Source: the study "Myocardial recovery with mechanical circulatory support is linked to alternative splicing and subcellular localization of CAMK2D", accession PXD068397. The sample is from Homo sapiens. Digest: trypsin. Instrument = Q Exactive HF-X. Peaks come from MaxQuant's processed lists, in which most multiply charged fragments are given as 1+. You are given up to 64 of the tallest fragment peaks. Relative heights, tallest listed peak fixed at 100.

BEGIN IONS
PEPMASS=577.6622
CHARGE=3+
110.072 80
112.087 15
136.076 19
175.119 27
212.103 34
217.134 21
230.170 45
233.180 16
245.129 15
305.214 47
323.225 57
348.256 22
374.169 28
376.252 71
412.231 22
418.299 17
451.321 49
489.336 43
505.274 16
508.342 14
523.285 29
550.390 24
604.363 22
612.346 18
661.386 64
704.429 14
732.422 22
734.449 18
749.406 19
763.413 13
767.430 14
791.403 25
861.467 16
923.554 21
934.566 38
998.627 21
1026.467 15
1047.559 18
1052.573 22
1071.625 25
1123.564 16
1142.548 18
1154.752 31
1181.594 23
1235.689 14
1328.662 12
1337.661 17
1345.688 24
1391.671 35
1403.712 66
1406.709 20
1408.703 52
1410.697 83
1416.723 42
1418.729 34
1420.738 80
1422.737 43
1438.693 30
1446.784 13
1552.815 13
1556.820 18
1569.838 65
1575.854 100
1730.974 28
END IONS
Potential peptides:
#1 (tmtpro)-W(diox)ERPFEVK(tmtpro), 0.40
Ion assignments: imm(R-NH3) (112.087) | tag ion (305.214) | y1 (451.321) | b1 (523.285) | y2 (550.390) | b3-NH3 (791.403) | y5 (923.554) | b6 (1181.594) | parent (1730.974)